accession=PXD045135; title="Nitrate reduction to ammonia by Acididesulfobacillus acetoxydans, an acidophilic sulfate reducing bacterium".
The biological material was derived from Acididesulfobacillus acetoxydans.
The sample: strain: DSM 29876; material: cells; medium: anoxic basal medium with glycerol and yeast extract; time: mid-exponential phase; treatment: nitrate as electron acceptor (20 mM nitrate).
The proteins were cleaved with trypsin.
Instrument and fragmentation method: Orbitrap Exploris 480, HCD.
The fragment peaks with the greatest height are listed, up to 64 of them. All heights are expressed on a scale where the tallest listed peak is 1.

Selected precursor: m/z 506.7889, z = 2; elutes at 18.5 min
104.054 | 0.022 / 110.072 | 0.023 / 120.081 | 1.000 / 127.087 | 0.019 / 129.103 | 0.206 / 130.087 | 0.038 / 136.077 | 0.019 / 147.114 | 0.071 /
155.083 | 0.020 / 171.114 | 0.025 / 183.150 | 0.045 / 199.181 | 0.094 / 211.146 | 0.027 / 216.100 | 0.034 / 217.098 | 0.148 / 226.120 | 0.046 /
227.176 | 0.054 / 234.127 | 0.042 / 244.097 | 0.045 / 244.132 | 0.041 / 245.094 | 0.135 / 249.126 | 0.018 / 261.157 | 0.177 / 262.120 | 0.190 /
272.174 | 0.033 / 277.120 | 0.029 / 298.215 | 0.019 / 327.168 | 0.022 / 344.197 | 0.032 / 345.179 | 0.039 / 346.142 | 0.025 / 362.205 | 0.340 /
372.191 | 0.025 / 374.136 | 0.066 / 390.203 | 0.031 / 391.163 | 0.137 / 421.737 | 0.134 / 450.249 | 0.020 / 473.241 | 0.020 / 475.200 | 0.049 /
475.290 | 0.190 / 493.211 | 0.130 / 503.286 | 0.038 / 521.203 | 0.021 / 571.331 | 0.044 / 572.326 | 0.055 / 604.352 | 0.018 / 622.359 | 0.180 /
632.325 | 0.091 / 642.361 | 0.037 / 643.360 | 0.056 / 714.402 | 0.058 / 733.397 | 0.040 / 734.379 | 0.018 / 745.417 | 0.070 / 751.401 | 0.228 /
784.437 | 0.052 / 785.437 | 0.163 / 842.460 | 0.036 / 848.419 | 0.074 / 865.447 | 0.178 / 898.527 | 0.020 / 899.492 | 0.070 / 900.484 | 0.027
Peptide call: IGPIEIENK
Conf.: very high
Molecular formula: C45H77N11O15 | Precursor error: +3.1 ppm | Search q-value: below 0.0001 | Source protein: acetate--CoA ligase (DEACI_1405, A0A8S0XWJ5) | Location: 465-473 | Protein's organism: Acididesulfobacillus acetoxydans | Precursor neutral mass: 1011.563 Da | Residues whose order the peaks leave open: none
Peak identities:
129.10,y1-18
130.09,y1-17
147.11,y1
171.11,b2
244.13,y2-17
261.16,y2
372.19,y3-18
390.20,y3
421.74,y7^2+
450.25,y8^2+
503.29,y4
632.33,y5
745.42,y6
842.46,y7
899.49,y8
Likely co-fragmented peptide: FNEFITNK (2+), giving b2 262.12, y3 362.21, b3 391.16, y4 475.29, y5 622.36, y6 751.40, y7 865.45